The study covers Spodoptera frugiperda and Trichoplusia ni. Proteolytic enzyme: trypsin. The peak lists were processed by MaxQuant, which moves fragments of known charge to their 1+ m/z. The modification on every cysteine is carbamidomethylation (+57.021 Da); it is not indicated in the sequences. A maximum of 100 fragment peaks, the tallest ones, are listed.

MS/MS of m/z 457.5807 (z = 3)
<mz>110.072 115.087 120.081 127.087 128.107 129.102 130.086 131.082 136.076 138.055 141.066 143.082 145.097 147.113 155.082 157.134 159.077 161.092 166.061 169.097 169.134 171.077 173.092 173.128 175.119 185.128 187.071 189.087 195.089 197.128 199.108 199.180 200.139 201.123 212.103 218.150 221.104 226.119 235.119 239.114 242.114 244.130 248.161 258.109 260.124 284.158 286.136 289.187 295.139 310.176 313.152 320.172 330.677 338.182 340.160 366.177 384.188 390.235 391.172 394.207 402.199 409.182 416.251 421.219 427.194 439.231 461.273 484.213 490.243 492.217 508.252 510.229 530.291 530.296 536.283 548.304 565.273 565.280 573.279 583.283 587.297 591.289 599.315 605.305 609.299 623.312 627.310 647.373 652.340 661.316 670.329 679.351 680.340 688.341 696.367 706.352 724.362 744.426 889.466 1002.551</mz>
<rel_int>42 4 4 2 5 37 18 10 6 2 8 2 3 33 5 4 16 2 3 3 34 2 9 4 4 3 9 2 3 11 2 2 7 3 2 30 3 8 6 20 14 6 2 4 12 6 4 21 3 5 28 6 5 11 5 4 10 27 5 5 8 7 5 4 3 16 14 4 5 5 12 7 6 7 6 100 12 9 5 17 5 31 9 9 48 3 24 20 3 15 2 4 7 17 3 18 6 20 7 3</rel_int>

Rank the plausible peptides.
1) VTHTSTPVSATAAK - confident

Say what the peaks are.
y1 147.113, y2 218.150, y3 289.187, y3^2 145.097, y4 390.235, y5 461.273, y6 548.304, y7 647.373, y8 744.426, b2 201.123, b3 338.182, b4 439.231, b6 627.310, b7 724.362, y1-H2O 129.102, y1-NH3 130.086, y2-H2O 200.139, y6-H2O 530.291, b3-H2O 320.172, b4-H2O 421.219, b5-H2O 508.252, b6-H2O 609.299, b7-H2O 706.352, a2 173.128, a6 599.315, a7 696.367, int AA-CO 115.087, int SA-CO 131.082, int SA-H2O 141.066, int AA 143.082, int AT-H2O 155.082, int SA 159.077, int TS-CO 161.092, int PV-CO 169.134, int TS-H2O 171.077, int AT 173.092, int TS 189.087, int PV 197.128, int TP 199.108, int TH-H2O 221.104, int ATA-H2O 226.119, int TH 239.114, int SAT-H2O 242.114, int ATA 244.130, int SAT 260.124, int PVS 284.158, int THT 340.160, int THTS 427.194, Imm-H 110.072